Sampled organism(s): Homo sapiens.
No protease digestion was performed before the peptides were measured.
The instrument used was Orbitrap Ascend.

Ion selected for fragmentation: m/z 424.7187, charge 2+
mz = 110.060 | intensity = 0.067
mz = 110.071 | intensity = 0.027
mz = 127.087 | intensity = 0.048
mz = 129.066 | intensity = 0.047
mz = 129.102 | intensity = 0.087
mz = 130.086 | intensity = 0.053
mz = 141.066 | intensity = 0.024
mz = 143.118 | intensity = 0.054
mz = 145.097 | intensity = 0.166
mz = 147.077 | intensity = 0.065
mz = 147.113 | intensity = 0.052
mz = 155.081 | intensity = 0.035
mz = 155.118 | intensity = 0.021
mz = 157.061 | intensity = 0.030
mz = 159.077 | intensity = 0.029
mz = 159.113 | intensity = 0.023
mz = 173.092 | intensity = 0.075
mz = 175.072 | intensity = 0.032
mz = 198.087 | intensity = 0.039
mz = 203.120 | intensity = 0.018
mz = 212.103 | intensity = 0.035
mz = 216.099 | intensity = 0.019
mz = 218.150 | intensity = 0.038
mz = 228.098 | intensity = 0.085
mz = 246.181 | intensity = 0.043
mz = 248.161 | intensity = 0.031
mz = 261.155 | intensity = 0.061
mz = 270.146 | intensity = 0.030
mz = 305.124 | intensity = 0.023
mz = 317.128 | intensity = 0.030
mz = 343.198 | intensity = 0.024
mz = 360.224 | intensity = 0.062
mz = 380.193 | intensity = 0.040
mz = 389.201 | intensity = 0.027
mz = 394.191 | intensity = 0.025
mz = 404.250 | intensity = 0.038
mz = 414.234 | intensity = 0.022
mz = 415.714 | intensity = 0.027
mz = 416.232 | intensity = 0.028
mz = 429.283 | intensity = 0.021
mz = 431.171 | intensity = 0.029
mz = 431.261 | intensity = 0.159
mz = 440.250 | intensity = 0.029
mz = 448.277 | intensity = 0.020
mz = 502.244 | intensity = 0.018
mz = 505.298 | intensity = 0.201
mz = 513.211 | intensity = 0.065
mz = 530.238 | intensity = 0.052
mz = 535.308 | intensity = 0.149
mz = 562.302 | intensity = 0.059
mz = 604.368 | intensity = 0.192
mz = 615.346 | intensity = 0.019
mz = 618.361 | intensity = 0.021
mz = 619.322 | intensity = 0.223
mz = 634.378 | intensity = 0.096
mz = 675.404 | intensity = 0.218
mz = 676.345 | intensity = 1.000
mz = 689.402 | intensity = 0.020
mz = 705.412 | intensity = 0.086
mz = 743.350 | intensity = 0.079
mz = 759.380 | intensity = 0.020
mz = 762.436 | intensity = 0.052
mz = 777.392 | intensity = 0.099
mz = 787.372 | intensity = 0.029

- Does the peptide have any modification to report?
  No, none to report.

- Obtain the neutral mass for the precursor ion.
  The expression (m/z − 1.00728) × 2 evaluates to 847.423 Da.

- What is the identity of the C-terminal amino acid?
  Lysine, i.e. K.

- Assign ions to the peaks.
  147.113 y1; 246.181 y2; 360.224 y3; 431.261 y4; 562.302 y5; 619.322 y6; 676.345 y7; 777.392 y8; 389.201 y8^2; 173.092 b2; 129.102 y1-H2O; 130.086 y1-NH3; 343.198 y3-NH3; 414.234 y4-NH3; 759.380 y8-H2O; 380.193 y8-H2O^2; 155.081 b2-H2O; 212.103 b3-H2O; 145.097 a2; 415.714 parent-H2O^2; 141.066 int TG-H2O; 159.077 int TG; 198.087 int TGG-H2O; 216.099 int TGG; 317.128 int MAN

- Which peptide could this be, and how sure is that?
  ATGGMANVK
Estimated confidence: secure, 99%
Another precursor seems to contribute: SSAVTSVAK, charge 2, m/z 425.24; its peaks: 175.072 b2; 218.150 y2; 404.250 y4; 505.298 y5; 604.368 y6; 675.404 y7; 762.436 y8